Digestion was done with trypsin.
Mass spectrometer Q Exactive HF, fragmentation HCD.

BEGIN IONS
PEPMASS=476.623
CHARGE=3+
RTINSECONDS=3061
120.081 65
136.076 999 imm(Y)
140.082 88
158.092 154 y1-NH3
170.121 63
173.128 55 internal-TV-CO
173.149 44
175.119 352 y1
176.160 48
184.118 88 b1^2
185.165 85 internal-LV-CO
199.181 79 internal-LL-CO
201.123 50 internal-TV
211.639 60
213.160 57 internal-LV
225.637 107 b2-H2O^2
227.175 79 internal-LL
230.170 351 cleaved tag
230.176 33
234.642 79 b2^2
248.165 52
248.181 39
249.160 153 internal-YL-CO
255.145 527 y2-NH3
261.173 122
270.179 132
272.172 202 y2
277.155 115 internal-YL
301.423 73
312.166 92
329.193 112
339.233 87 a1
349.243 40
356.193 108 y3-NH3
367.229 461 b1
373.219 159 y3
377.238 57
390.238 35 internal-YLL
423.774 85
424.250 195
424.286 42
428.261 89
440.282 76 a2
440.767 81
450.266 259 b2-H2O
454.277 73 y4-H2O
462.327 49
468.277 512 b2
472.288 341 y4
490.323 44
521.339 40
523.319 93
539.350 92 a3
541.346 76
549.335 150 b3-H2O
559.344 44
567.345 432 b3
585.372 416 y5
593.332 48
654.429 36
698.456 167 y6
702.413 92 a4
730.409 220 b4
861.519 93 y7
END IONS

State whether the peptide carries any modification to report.
Yep: a TMT 6/10/11-plex tag on the N-terminus.

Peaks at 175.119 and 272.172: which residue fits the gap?
The observed gap, 97.053, agrees with the residue mass of proline (P), 97.053.

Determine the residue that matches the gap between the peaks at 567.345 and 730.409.
Taking the difference yields 163.064, in agreement with tyrosine (Y), residue mass 163.063.

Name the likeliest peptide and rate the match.
[TMT6plex]-HTVYLLVTPR (99%)

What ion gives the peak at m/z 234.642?
m/z 234.642 is b2^2: the first 2 residues (HT), charge 2+.

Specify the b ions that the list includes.
b1, b2, b3 and b4.